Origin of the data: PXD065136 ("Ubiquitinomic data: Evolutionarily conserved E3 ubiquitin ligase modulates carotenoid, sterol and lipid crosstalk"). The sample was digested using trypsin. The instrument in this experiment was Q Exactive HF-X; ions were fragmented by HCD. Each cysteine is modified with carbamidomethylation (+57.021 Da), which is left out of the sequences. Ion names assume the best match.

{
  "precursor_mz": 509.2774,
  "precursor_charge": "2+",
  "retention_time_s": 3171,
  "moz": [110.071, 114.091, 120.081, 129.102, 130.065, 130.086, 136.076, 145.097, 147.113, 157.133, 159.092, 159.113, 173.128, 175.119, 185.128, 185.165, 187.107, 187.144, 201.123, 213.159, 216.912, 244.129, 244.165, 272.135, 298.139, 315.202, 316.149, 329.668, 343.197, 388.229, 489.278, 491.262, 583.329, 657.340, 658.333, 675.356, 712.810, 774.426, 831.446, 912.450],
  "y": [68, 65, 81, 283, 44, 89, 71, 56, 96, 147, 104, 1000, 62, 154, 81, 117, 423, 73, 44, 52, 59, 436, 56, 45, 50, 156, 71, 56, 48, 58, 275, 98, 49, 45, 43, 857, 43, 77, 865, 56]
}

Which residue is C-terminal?
Arginine, written R.

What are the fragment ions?
imm. W 159.09
a2 159.11
internal TV-CO 173.13
y1 175.12
b2 187.11
internal TV 201.12
b3 244.13
y2-NH3 272.14
a4 315.20
y5-NH3 2+ 329.67
b4 343.20
y3 388.23
y4 489.28
y5-H2O 657.34
y5-NH3 658.33
y5 675.36
y6 774.43
y7 831.45

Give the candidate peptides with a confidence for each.
SVGVWTVNR (99%)

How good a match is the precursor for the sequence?
The error is -0.1 ppm, given a calculated m/z of 509.2774.

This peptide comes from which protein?
Glycerophosphoryl diester phosphodiesterase (A0A0F7SHW6), residues 212 to 220.

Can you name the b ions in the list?
b2, b3 and b4.